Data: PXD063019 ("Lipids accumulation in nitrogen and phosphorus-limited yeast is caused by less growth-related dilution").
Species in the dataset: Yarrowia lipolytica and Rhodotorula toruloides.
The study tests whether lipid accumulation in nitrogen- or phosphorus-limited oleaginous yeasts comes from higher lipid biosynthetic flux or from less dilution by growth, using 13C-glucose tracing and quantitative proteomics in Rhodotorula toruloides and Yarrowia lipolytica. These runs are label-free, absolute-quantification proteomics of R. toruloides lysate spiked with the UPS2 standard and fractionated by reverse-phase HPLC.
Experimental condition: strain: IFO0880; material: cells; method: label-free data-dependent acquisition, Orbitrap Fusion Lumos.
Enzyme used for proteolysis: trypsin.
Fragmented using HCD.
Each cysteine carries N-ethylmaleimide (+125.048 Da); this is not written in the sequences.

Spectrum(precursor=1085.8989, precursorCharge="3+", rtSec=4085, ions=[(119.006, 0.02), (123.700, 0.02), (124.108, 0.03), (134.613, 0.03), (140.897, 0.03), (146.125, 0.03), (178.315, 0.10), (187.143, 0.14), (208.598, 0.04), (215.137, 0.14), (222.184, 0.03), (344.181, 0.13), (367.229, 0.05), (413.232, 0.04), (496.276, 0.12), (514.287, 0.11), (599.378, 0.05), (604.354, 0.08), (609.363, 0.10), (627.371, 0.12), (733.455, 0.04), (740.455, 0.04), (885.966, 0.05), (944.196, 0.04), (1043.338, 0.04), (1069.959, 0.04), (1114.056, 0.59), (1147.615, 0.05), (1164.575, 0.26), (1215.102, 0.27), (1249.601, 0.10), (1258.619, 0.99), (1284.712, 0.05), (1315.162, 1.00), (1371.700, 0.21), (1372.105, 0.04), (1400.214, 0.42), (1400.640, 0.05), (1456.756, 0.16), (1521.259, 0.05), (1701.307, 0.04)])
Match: TIELGIISTTPTEEGVATTGHGTGLSGAPGFRK - good
Mods: none
Formula: C141H231N39O49
Theoretical neutral mass: 3254.6783 Da
Matched intensity: 87%
Bond coverage: 12 of 32
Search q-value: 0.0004
Peak assignments: 187.143 = a2, 215.137 = b2, 344.181 = b3, 496.276 = b5-H2O, 514.287 = b5, 599.378 = a6, 604.354 = y5, 609.363 = b6-H2O, 627.371 = b6, 740.455 = b7, 885.966 = y19^2, 1114.056 = y23^2, 1147.615 = y12, 1164.575 = y24^2, 1215.102 = y25^2, 1249.601 = y26-H2O^2, 1258.619 = y26^2, 1315.162 = y27^2, 1371.700 = y28^2, 1400.214 = y29^2, 1456.756 = y30^2, 1521.259 = y31^2